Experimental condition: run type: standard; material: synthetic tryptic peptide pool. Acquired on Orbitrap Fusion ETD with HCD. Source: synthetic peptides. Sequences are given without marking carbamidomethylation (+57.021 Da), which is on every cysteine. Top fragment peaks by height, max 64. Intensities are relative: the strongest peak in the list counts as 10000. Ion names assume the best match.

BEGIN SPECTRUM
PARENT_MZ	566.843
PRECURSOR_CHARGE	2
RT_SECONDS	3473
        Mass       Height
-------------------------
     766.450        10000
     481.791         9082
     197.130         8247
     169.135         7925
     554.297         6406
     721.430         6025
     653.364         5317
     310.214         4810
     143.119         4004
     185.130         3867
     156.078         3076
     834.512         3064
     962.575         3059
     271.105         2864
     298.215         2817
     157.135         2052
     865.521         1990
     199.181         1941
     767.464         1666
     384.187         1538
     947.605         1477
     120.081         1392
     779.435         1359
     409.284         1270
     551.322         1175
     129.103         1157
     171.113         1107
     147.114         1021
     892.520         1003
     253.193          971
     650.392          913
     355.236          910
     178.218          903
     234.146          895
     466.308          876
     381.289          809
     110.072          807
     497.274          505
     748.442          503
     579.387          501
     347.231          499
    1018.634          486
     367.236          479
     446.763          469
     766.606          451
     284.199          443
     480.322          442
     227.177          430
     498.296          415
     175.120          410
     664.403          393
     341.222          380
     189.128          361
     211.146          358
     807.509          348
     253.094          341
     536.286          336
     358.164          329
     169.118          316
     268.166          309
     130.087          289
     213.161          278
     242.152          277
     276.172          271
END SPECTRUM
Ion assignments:
156.078: y1 +H
271.105: y2 +D
384.187: y3 +L
497.274: y4 +L
554.297: y5 +G
653.364: y6 +V
766.450: y7 +L
865.521: y8 +V
962.575: y9 +P
481.791: y9++
171.113: b2 +GI
268.166: b3 +P
367.236: b4 +V
480.322: b5 +L
579.387: b6 +V
253.094: y2-H2O
536.286: y5-H2O
748.442: y7-H2O
143.119: a2
169.135: int. PV-CO
197.130: int. PV
199.181: int. LL-CO
211.146: int. IP
213.161: int. VL
227.177: int. LL
284.199: int. GLL
310.214: int. IPV
409.284: int. PVLV
466.308: int. PVLVG
110.072: imm(H)
767.464: y7 isotope
Putative IDs:
1) GIPVLVGLLDH (confident)
Modifications: none; Matched intensity: 68%; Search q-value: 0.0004; Observed mass: 1131.671 Da; Peptide ends: one end was not made by the enzyme; Residues the ladder does not order: G1-I2